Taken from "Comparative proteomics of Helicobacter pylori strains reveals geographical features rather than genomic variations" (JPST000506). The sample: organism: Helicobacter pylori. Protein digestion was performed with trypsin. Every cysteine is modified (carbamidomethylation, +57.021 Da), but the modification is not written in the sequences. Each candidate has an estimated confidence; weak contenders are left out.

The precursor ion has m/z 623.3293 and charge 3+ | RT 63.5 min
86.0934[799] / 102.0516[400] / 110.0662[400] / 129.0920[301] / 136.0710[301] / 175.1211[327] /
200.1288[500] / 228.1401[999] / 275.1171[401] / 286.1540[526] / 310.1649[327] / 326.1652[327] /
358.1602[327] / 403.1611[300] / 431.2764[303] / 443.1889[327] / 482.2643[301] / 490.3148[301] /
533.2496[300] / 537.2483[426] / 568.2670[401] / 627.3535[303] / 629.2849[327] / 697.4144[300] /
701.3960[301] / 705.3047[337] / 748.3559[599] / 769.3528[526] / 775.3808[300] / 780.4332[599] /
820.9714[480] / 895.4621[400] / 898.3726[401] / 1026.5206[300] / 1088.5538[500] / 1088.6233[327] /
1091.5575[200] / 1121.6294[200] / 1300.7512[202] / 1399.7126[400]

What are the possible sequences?
NIIKVEFEDLVEEYK (very high)

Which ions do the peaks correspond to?
* 310.1649 = y2
* 568.2670 = y4
* 780.4332 = y6
* 895.4621 = y7
* 1399.7126 = y11
* 820.9714 = y13++
* 228.1401 = b2
* 697.4144 = b6
* 1088.5538 = b9
* 1300.7512 = b11

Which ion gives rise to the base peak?
m/z 228.1401, ion b2, the first 2 residues (NI), charge 1+.

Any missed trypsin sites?
The count is 1, after K4.